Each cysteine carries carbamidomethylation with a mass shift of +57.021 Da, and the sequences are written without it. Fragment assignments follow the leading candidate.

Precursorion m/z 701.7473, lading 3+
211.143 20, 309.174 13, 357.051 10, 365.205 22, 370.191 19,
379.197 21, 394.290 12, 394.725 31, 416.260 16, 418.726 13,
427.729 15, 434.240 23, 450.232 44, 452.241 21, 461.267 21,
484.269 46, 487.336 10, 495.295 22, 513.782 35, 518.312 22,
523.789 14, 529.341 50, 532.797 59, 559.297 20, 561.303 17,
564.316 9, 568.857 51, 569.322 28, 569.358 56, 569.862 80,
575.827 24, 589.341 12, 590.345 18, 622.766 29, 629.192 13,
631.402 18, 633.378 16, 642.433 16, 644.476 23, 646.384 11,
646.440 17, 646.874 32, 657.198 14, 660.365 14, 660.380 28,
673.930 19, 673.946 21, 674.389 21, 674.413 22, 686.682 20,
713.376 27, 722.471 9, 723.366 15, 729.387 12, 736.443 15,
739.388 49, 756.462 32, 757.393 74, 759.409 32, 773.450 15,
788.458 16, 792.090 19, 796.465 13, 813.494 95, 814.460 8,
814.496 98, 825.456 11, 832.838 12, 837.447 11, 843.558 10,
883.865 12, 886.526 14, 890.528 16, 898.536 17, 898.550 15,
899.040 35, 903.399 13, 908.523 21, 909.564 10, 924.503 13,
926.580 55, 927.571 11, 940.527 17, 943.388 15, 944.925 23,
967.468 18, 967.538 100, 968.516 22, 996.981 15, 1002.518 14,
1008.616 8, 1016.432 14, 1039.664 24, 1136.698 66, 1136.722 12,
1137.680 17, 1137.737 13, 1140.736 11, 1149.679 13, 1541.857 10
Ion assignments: 416.260 y3, 529.341 y4, 642.433 y5, 756.462 y6, 813.494 y7, 926.580 y8, 1039.664 y9, 1136.722 y10, 568.857 y10^2, 673.930 y12^2, 898.550 y17^2, 559.297 b6, 757.393 b8, 379.197 b8^2, 427.729 b9^2, 967.538 b10, 484.269 b10^2, 532.797 b11^2, 589.341 b12^2, 674.389 b14^2, 908.523 b18^2, 796.465 y7-NH3, 909.564 y8-NH3, 739.388 b8-H2O, 370.191 b8-H2O^2, 418.726 b9-H2O^2, 523.789 b11-H2O^2, 450.232 int(PPGPT), 495.295 int(PLLGN), 569.358 y10^2 isotope, 814.496 y7 isotope
Candidates: {"GHLPPGPTPLPLLGNLLQLR": "secure"}
Chemical formula: C98H163N27O24
Theoretical neutral mass: 2102.2364 Da
Share of listed intensity explained: 46%
Backbone bonds with an ion: 13 of 19
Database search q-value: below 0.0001
Protein: Cytochrome P450 2S1 (CYP2S1, Q96SQ9)
Location: 30-49
Stretches of unproven order: G1-L3, P4-G6, P7-T8, L19-R20

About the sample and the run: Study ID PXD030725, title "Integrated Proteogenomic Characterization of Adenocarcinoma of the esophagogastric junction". Sample: Homo sapiens. Digestion of the proteins employed trypsin. What were the spectra measured on? autoflex.